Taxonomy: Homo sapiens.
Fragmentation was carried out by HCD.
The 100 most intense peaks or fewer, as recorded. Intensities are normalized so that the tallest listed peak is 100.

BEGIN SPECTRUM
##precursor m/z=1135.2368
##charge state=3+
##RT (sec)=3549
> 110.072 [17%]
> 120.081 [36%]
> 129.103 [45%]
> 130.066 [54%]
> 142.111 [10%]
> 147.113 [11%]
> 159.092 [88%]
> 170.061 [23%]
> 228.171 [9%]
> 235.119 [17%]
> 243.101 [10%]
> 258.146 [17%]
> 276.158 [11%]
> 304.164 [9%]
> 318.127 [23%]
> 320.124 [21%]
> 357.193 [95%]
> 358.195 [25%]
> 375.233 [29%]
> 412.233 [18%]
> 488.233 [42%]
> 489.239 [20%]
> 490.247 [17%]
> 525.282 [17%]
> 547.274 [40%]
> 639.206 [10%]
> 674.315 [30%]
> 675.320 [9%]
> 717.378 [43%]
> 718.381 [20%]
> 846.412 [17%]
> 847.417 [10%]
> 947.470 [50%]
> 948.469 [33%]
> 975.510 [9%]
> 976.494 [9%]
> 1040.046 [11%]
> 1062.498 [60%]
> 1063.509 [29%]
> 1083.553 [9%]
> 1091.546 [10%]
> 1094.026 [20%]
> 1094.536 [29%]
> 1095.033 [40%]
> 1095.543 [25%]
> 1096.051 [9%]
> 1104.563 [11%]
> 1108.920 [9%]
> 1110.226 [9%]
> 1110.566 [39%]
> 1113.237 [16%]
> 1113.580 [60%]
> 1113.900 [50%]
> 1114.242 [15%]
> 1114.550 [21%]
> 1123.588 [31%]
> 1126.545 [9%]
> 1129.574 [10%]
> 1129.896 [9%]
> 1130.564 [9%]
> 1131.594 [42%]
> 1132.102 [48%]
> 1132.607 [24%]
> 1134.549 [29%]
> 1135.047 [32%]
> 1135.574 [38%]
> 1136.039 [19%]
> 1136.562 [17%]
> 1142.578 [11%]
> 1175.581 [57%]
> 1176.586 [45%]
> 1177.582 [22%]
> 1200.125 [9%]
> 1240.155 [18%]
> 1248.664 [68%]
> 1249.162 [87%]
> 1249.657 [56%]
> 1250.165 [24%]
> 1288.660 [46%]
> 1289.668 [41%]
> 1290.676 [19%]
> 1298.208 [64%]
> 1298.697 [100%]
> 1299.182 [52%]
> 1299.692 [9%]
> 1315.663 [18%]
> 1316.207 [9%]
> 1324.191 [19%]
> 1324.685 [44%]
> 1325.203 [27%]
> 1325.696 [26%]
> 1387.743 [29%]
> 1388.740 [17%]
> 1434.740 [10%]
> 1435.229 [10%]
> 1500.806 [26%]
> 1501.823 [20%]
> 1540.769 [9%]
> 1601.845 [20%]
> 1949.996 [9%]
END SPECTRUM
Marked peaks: 147.113 [y1], 276.158 [y2], 547.274 [y5], 717.378 [y7], 846.412 [y8], 947.470 [y9], 1062.498 [y10], 1175.581 [y11], 1288.660 [y12], 1387.743 [y13], 1500.806 [y14], 1601.845 [y15], 1949.996 [y18], 975.510 [y18²⁺], 129.103 [y1-H2O], 258.146 [y2-H2O], 130.066 [y2-NH3²⁺], 1129.574 [p-NH3³⁺], 110.072 [imm H], 159.092 [imm W], 718.381 [y7 13C], 847.417 [y8 13C], 948.469 [y9 13C], 1063.509 [y10 13C], 1176.586 [y11 13C], 1177.582 [y11 13C2], 1289.668 [y12 13C], 1290.676 [y12 13C2], 1388.740 [y13 13C]
Best hit: IWM[+15.9949]WC[+57.0215]VPHLSKPNHTLVLLDTEGLGDVEK (prob. 90%)
PTMs: oxidation on M3 and carbamidomethylation on C5
Formula: C154H239N39O44S2
Calculated monoisotopic mass: 3402.7105 Da
Precursor mass error: -6.4 ppm
Bonds covered: 13 of 28
Order taken from the database: I1-K11, P12-H14, G23-L24, G25-V27